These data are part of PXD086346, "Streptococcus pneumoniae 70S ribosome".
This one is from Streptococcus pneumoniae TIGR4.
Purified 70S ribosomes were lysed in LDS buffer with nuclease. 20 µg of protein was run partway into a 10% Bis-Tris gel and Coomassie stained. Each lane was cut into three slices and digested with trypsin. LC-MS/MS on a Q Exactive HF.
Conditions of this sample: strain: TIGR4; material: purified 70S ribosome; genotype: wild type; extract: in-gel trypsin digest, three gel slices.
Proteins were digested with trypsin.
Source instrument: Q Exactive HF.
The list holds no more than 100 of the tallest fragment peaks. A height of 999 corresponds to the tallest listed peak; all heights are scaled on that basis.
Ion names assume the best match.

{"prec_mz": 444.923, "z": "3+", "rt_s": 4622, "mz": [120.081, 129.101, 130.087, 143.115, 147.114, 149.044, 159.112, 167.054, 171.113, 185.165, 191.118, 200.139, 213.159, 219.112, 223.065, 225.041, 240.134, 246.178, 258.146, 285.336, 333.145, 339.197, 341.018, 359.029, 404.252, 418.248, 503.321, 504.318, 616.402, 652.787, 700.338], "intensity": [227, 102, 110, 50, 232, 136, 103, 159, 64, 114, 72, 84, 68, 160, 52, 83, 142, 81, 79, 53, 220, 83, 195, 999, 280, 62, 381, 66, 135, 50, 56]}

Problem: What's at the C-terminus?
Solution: It is lysine (K).

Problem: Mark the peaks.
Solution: 147.114 y1+; 246.178 y2+; 404.252 y4+; 503.321 y5+; 616.402 y6+; 219.112 b2+; 129.101 y1-H2O+; 130.087 y1-NH3+; 700.338 b7-NH3+; 191.118 a2+; 240.134 internal VAS-H2O; 258.146 internal VAS; 120.081 F immonium

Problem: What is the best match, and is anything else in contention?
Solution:
  FANIGDVIVASVK (near certain)

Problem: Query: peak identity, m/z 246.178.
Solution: The peak at m/z 246.178 belongs to y2+, i.e. the last 2 residues (VK), charge 1+.

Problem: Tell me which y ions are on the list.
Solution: y1, y2, y4, y5 and y6.

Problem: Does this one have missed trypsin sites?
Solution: The peptide contains none.